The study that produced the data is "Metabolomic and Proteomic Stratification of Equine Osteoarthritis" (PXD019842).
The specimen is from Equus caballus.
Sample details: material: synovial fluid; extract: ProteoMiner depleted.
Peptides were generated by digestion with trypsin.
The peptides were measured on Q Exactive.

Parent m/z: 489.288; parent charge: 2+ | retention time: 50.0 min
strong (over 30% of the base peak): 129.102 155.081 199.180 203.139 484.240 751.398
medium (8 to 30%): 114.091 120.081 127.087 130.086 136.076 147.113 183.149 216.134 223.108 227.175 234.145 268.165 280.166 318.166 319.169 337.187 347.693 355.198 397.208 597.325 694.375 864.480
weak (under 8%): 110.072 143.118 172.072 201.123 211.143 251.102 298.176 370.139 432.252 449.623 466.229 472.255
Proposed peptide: ILGPLSYSK - high
Mods: none | Calculated mass: 976.5593 Da | Matched intensity: 80% | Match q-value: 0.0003 | Residues whose order the peaks leave open: none
Matched peaks: internal GP-28 127.087 | y1-18 129.102 | y1-17 130.086 | Y immonium 136.076 | y1 147.113 | internal GP 155.081 | internal PL-28 183.149 | a2 199.180 | internal LS 201.123 | internal PL 211.143 | y2-18 216.134 | internal SY-28 223.108 | b2 227.175 | y2 234.145 | internal SY 251.102 | internal LGP 268.165 | internal PLS-18 280.166 | internal PLS 298.176 | y6^2+ 347.693 | internal GPLS 355.198 | y3 397.208 | y4-18 466.229 | y4 484.240 | y5 597.325 | y6 694.375 | y7 751.398 | y8 864.480